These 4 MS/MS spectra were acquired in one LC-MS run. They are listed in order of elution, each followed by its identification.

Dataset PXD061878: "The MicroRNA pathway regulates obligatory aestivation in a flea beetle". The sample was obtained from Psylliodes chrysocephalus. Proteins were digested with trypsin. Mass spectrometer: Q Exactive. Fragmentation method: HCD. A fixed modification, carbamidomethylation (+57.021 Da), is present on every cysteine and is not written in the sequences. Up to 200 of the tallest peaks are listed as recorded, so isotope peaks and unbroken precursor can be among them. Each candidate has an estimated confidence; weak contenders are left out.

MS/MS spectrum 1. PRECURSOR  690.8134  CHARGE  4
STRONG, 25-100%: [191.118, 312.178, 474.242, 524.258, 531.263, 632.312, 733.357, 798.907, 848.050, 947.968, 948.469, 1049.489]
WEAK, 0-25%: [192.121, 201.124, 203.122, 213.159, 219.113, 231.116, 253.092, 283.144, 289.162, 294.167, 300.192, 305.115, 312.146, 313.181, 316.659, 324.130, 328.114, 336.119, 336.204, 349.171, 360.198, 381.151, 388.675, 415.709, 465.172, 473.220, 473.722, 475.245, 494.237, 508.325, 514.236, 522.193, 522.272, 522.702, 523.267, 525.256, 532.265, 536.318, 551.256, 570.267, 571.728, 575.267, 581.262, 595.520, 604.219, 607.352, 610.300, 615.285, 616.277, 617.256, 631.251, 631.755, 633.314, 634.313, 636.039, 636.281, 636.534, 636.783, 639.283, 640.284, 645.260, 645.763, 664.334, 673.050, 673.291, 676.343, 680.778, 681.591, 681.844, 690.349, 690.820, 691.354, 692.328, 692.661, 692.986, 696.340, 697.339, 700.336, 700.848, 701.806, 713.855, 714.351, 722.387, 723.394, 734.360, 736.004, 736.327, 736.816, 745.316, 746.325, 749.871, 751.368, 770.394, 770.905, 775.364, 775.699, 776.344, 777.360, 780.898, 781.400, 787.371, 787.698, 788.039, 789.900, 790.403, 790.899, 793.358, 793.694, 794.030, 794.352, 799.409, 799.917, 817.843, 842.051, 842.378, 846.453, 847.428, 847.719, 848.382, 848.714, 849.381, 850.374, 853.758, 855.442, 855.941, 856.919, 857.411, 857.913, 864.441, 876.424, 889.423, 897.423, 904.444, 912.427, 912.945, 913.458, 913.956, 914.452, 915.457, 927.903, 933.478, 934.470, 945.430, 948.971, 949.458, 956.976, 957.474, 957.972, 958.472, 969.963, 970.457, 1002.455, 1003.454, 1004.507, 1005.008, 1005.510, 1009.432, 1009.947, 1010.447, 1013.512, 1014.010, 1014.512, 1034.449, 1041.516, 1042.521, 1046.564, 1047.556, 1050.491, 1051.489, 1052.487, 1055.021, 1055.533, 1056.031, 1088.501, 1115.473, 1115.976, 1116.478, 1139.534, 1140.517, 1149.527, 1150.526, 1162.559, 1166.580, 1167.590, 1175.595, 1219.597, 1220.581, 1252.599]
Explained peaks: 191.118 -> a2; 192.121 -> a2 isotope; 219.113 -> b2; 294.167 -> y2-H2O; 312.178 -> y2; 313.181 -> y2 isotope; 328.114 -> int. DPD; 336.119 -> int. YGD; 388.675 -> y6^2; 465.172 -> int. HDPD; 524.258 -> y4; 525.256 -> y4 isotope; 570.267 -> y9^2; 631.251 -> b11^2; 631.755 -> b11^2 isotope; 636.039 -> y21^4; 639.283 -> y5; 640.284 -> y5 isotope; 680.778 -> b12^2; 700.336 -> y11^2; 736.004 -> y18^3; 745.316 -> b13-H2O^2; 749.871 -> y12^2; 776.344 -> y6; 793.358 -> y20^3; 793.694 -> y20^3 isotope; 794.030 -> y20^3 2nd isotope; 847.719 -> y21^3; 848.050 -> y21^3 isotope; 848.382 -> y21^3 2nd isotope; 848.714 -> y21^3 3rd isotope; 889.423 -> y7; 912.427 -> y15^2; 1139.534 -> y9; 1252.599 -> y10
Putative IDs:
1. AFYGDMHNMGHVFISYIHDPDHR picked at isotope +1 | fairly confident

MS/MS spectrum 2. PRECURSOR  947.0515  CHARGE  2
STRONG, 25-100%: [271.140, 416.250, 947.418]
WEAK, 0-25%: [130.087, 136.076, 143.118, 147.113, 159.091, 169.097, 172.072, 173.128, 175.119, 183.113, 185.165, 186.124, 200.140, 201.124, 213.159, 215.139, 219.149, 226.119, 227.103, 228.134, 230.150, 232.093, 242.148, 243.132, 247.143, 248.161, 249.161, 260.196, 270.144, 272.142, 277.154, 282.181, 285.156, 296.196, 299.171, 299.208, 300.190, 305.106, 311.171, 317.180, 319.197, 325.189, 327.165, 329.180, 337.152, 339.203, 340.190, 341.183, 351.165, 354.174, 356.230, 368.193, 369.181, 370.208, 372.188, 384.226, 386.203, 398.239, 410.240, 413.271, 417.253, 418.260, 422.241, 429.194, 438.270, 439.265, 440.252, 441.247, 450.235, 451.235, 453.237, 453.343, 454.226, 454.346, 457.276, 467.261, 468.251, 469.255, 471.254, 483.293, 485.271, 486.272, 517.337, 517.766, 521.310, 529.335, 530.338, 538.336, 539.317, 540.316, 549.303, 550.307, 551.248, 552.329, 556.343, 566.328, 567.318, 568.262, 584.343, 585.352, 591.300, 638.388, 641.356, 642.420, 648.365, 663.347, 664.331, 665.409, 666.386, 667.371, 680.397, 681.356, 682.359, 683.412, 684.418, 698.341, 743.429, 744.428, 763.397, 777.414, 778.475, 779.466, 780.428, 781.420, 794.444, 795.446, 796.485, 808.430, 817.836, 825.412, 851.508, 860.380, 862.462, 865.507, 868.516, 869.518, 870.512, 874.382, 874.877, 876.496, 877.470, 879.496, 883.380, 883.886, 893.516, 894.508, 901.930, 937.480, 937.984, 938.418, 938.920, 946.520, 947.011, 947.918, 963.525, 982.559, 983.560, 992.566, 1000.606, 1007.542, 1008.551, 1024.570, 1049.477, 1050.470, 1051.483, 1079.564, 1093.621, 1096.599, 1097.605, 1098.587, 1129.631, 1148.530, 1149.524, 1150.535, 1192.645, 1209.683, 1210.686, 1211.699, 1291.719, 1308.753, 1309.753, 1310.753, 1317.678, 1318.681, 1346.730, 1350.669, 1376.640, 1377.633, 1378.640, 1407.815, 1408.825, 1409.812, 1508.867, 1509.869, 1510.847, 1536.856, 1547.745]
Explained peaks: 130.087 -> y1-NH3; 147.113 -> y1; 169.097 -> int. PA; 172.072 -> int. GN; 173.128 -> int. TV-CO; 183.113 -> int. TV-H2O; 185.165 -> int. VI-CO; 200.140 -> int. NL-CO; 201.124 -> int. TV; 213.159 -> int. VI; 215.139 -> int. LT; 227.103 -> int. PE; 228.134 -> int. NL; 230.150 -> y2-H2O; 243.132 -> int. EL; 248.161 -> y2; 270.144 -> int. PAT; 271.140 -> b3; 272.142 -> b3 isotope; 282.181 -> int. IPA; 285.156 -> int. GNL; 300.190 -> int. TVV; 311.171 -> int. NLT-H2O; 319.197 -> y3; 329.180 -> int. NLT; 356.230 -> a4; 384.226 -> b4; 386.203 -> int. GNLT; 398.239 -> y4-H2O; 416.250 -> y4; 417.253 -> y4 isotope; 418.260 -> y4 2nd isotope; 441.247 -> int. VINN; 454.226 -> int. NPEL; 457.276 -> a5; 467.261 -> b5-H2O; 468.251 -> b5-NH3; 469.255 -> b5-NH3 isotope; 485.271 -> b5; 486.272 -> b5 isotope; 529.335 -> y5; 530.338 -> y5 isotope; 556.343 -> a6; 566.328 -> b6-H2O; 567.318 -> b6-NH3; 584.343 -> b6; 585.352 -> b6 isotope; 642.420 -> y6; 666.386 -> b7-NH3; 683.412 -> b7; 684.418 -> b7 isotope; 778.475 -> b8-H2O; 779.466 -> b8-NH3; 796.485 -> b8; 868.516 -> y8; 869.518 -> y8 isotope; 893.516 -> b9-NH3; 982.559 -> y9; 983.560 -> y9 isotope; 1007.542 -> b10-NH3; 1008.551 -> b10-NH3 isotope; 1024.570 -> b10; 1079.564 -> y10-NH3; 1096.599 -> y10; 1097.605 -> y10 isotope; 1192.645 -> y11-NH3; 1209.683 -> y11; 1210.686 -> y11 isotope; 1211.699 -> y11 2nd isotope; 1291.719 -> y12-NH3; 1308.753 -> y12; 1309.753 -> y12 isotope; 1310.753 -> y12 2nd isotope; 1346.730 -> b13-NH3; 1407.815 -> y13; 1408.825 -> y13 isotope; 1508.867 -> y14; 1509.869 -> y14 isotope
Putative IDs:
1. VGNLTVVINNPELIPATK picked at isotope +1 | confident

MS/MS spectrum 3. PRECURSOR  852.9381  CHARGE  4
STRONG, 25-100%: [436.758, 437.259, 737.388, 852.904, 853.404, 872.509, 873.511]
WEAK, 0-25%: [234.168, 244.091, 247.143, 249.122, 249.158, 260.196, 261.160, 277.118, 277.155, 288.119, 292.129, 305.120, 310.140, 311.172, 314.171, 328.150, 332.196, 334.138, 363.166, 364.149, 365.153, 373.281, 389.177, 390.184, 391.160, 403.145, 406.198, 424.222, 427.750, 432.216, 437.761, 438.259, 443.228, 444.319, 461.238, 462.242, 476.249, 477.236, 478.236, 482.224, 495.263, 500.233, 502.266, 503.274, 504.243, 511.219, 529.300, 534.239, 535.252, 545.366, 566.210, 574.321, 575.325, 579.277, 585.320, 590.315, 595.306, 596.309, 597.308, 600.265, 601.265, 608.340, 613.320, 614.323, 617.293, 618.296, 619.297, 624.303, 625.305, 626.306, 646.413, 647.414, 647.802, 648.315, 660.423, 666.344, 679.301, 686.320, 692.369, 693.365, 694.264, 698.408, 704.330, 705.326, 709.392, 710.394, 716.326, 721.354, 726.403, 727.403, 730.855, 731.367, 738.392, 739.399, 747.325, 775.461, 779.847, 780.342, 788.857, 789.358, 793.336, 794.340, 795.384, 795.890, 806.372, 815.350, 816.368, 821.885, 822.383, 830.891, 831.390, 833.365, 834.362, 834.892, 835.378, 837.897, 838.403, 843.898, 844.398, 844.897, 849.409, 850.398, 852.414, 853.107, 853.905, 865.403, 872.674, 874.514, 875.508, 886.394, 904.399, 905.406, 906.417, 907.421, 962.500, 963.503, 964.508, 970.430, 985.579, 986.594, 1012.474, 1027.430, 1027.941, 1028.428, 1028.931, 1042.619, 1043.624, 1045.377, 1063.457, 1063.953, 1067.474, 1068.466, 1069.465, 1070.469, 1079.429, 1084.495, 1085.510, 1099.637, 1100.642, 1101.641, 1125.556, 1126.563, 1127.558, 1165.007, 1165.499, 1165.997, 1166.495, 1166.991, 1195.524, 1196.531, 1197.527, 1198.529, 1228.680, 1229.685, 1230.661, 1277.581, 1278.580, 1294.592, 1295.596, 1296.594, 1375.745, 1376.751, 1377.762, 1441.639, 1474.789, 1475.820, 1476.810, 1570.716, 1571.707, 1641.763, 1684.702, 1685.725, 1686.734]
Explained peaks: 244.091 -> int. EGG; 247.143 -> int. VF; 249.122 -> int. FE-CO; 249.158 -> int. YI-CO; 260.196 -> y2; 261.160 -> b2; 277.118 -> int. FE; 277.155 -> int. YI; 288.119 -> int. SEA; 292.129 -> int. QY; 310.140 -> int. PET-H2O; 314.171 -> int. LAE; 328.150 -> int. PET; 332.196 -> b3; 334.138 -> int. FEG; 363.166 -> int. AYQ; 364.149 -> int. AEY; 365.153 -> int. AEY isotope; 373.281 -> y3; 391.160 -> int. FEGG; 403.145 -> int. DSEA; 406.198 -> int. EYI; 427.750 -> y8-H2O^2; 436.758 -> y8^2; 437.259 -> y8^2 isotope; 437.761 -> y8^2 2nd isotope; 438.259 -> y8^2 3rd isotope; 443.228 -> b4-H2O; 444.319 -> y4; 461.238 -> b4; 462.242 -> b4 isotope; 477.236 -> int. LAEY; 478.236 -> int. LAEY isotope; 500.233 -> int. PETTA; 502.266 -> int. YIPQ; 503.274 -> int. YIPQ isotope; 504.243 -> int. QVFE; 545.366 -> y5; 596.309 -> a5; 597.308 -> a5 isotope; 613.320 -> int. PETTAL; 614.323 -> int. PETTAL isotope; 617.293 -> int. PQYLD; 618.296 -> int. PQYLD isotope; 619.297 -> int. PQYLD 2nd isotope; 624.303 -> b5; 625.305 -> b5 isotope; 626.306 -> b5 2nd isotope; 646.413 -> y6; 647.414 -> y6 isotope; 704.330 -> int. PQYLDS; 709.392 -> a6; 710.394 -> a6 isotope; 737.388 -> b6; 738.392 -> b6 isotope; 739.399 -> b6 2nd isotope; 775.461 -> y7; 872.509 -> y8; 873.511 -> y8 isotope; 874.514 -> y8 2nd isotope; 962.500 -> b8; 963.503 -> b8 isotope; 964.508 -> b8 2nd isotope; 1042.619 -> y10; 1043.624 -> y10 isotope; 1099.637 -> y11; 1100.642 -> y11 isotope; 1101.641 -> y11 2nd isotope; 1125.556 -> b9; 1126.563 -> b9 isotope; 1127.558 -> b9 2nd isotope; 1228.680 -> y12; 1229.685 -> y12 isotope; 1375.745 -> y13; 1376.751 -> y13 isotope; 1377.762 -> y13 2nd isotope
Putative IDs:
1. FLAEYIPQYLDSEAYQVFEGGIPETTALLK picked at isotope +3 | confident

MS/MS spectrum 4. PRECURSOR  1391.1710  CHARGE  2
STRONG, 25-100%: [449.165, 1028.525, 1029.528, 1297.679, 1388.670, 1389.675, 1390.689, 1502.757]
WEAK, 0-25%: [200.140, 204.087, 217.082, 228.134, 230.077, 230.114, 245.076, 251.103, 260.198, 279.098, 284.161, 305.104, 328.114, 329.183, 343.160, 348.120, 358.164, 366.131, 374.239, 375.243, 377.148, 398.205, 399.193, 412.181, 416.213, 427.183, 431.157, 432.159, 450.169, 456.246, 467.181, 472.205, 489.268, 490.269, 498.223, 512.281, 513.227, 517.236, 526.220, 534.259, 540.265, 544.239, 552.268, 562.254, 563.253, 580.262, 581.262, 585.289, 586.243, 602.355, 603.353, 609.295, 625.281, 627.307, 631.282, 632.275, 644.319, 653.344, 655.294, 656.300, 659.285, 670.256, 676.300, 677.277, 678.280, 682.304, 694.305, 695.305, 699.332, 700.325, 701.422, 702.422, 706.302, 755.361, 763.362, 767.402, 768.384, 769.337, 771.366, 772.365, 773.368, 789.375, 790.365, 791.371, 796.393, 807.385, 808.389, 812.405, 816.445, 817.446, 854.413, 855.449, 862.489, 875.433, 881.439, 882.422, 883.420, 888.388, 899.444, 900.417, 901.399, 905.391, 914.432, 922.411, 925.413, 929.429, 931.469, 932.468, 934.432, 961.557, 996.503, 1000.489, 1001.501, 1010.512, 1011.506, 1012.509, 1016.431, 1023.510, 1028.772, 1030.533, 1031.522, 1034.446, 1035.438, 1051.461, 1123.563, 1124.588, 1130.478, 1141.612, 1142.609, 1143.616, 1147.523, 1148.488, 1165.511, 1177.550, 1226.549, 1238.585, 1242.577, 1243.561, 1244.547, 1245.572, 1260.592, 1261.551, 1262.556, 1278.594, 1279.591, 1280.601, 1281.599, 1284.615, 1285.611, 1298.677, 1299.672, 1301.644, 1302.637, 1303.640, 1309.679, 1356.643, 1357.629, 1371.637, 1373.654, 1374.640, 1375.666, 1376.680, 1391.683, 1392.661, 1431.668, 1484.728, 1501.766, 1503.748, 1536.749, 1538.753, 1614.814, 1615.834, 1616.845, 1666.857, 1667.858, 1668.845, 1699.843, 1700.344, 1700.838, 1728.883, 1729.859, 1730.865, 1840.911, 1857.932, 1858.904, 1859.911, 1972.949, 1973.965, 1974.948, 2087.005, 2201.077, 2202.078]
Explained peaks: 200.140 -> int. LN-CO; 217.082 -> int. DE-CO; 228.134 -> int. LN; 230.077 -> int. DN; 245.076 -> int. DE; 251.103 -> a2; 260.198 -> y2; 279.098 -> b2; 328.114 -> int. PDD; 329.183 -> int. TLN; 343.160 -> int. NLD; 348.120 -> b3-H2O; 358.164 -> int. LDE; 366.131 -> b3; 374.239 -> y3; 375.243 -> y3 isotope; 416.213 -> int. STLN; 427.183 -> int. PDDV; 449.165 -> b4-H2O; 450.169 -> b4-H2O isotope; 456.246 -> int. LNLD; 467.181 -> b4; 472.205 -> int. NLDE; 489.268 -> y4; 490.269 -> y4 isotope; 540.265 -> int. PDDVL; 552.268 -> a5; 562.254 -> b5-H2O; 563.253 -> b5-H2O isotope; 580.262 -> b5; 581.262 -> b5 isotope; 602.355 -> y5; 603.353 -> y5 isotope; 655.294 -> int. PDDVLD; 656.300 -> int. PDDVLD isotope; 676.300 -> b6-H2O; 677.277 -> b6-NH3; 678.280 -> b6-NH3 isotope; 694.305 -> b6; 695.305 -> b6 isotope; 701.422 -> y6; 702.422 -> y6 isotope; 789.375 -> b7-H2O; 790.365 -> b7-NH3; 791.371 -> b7-NH3 isotope; 807.385 -> b7; 808.389 -> b7 isotope; 816.445 -> y7; 817.446 -> y7 isotope; 905.391 -> b8-NH3; 914.432 -> y8-NH3; 922.411 -> b8; 931.469 -> y8; 932.468 -> y8 isotope; 1010.512 -> y9-H2O; 1011.506 -> y9-NH3; 1012.509 -> y9-NH3 isotope; 1028.525 -> y9; 1029.528 -> y9 isotope; 1030.533 -> y9 2nd isotope; 1034.446 -> b9-NH3; 1051.461 -> b9; 1124.588 -> y10-NH3; 1141.612 -> y10; 1142.609 -> y10 isotope; 1143.616 -> y10 2nd isotope; 1148.488 -> b10-NH3; 1165.511 -> b10; 1260.592 -> b11-H2O; 1261.551 -> b11-NH3; 1262.556 -> b11-NH3 isotope; 1278.594 -> b11; 1279.591 -> b11 isotope; 1280.601 -> b11 2nd isotope; 1281.599 -> b11 3rd isotope; 1284.615 -> y11-NH3; 1285.611 -> y11-NH3 isotope; 1301.644 -> y11; 1302.637 -> y11 isotope; 1303.640 -> y11 2nd isotope; 1371.637 -> y12-NH3; 1373.654 -> b12-H2O; 1374.640 -> b12-NH3; 1388.670 -> y12; 1389.675 -> y12 isotope; 1390.689 -> y12 2nd isotope; 1391.683 -> y12 3rd isotope; 1484.728 -> y13-NH3; 1501.766 -> y13; 1502.757 -> y13 isotope; 1503.748 -> y13 2nd isotope; 1614.814 -> y14; 1728.883 -> y15; 1840.911 -> y16-NH3; 1857.932 -> y16; 1972.949 -> y17; 1973.965 -> y17 isotope
Putative IDs:
1. DYSTLNLDENLLSCLPDDVLDNIK picked at isotope +2 | fairly confident
2. DYSTLNLDEN[Deamidated]LLSCLPDDVLDNIK picked at isotope +1 | doubtful
The 1 Da shift has two readings: isotope or deamidation.